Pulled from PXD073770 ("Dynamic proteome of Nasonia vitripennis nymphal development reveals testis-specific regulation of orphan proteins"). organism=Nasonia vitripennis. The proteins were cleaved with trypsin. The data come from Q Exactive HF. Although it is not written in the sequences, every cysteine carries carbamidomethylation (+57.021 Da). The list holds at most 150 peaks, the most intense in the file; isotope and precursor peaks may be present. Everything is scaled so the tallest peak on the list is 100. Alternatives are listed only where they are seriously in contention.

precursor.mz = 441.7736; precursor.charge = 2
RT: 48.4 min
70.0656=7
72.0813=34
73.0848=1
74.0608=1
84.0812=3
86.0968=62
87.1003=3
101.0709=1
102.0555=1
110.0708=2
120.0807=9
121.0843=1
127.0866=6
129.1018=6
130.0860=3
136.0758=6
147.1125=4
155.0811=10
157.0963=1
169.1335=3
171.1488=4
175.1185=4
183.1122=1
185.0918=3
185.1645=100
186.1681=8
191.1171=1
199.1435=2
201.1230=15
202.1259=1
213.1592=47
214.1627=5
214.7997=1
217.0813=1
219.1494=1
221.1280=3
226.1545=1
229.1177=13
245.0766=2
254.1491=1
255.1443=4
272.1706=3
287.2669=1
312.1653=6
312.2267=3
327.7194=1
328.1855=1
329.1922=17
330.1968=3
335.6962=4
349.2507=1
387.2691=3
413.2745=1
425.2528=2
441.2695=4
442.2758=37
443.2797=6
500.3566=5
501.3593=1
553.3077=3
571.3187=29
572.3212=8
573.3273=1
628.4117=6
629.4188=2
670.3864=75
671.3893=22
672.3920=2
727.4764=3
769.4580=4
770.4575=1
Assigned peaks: 175.1185 is y(1); 272.1706 is y(2); 329.1922 is y(3); 571.3187 is y(5); 670.3864 is y(6); 335.6962 is y(6)(2+); 769.4580 is y(7); 213.1592 is b(2); 312.2267 is b(3); 255.1443 is y(2)-NH3; 312.1653 is y(3)-NH3; 425.2528 is y(4)-NH3; 553.3077 is y(5)-H2O; 185.1645 is a(2); 127.0866 is internal GP-CO; 155.0811 is internal GP; 171.1488 is internal VV-CO; 199.1435 is internal VV; 201.1230 is internal VE-CO; 229.1177 is internal VE; 328.1855 is internal VVE; 441.2695 is internal VVEI; 70.0656 is Imm-P; 72.0813 is Imm-V; 86.0968 is Imm-L/I; 102.0555 is Imm-E; 73.0848 is Imm-V isotope; 87.1003 is Imm-L/I isotope; 186.1681 is a(2) isotope; 202.1259 is internal VE-CO isotope; 214.1627 is b(2) isotope; 330.1968 is y(3) isotope; 572.3212 is y(5) isotope; 573.3273 is y(5) 2nd isotope; 671.3893 is y(6) isotope; 672.3920 is y(6) 2nd isotope; 770.4575 is y(7) isotope
Possible peptides:
  LVVEIGPR	0.99
Modifications: none; Calculated mass: 881.5335 Da; Error: -0.9 ppm; Bond coverage: 6 of 7; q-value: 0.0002; Protein match: Phosphoribosylformylglycinamidine synthase (A0A7M7QV66); Taxon: Nasonia vitripennis; Precursor neutral mass: 881.533 Da; Residues whose order the peaks leave open: E4-I5